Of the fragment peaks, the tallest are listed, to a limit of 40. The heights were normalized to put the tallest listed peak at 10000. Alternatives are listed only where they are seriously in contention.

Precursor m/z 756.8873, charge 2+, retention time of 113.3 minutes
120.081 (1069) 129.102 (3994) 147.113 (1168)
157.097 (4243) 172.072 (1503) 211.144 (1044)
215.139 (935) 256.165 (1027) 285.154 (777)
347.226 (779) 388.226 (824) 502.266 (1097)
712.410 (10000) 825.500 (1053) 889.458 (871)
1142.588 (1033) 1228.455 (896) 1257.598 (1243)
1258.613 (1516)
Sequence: GVVDSDDLPLNVNR
Probability correct: 99%
Not ruled out: none in contention
PTMs: none; Molecular formula: C63H105N19O24; Bonds covered: 7 of 13; Stretches of unproven order: G1-V2, S5-D7, P9-L10, V12-R14
Ions assigned: a2 at 129.10, b2 at 157.10, internal LP at 211.14, b3 at 256.17, y3 at 388.23, y4 at 502.27, y6 at 712.41, y7 at 825.50, y10 at 1142.59, y11 at 1257.60

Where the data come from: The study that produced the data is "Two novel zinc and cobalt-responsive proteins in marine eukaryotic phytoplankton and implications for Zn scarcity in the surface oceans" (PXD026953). Recorded for this sample: organism: Thalassiosira pseudonana; strain: CCMP1335; material: whole cells; treatment: zinc added (no cobalt); time: log phase; medium: EDTA-buffered trace metal seawater medium. The proteins had been digested by trypsin. The peptides were measured on Q Exactive.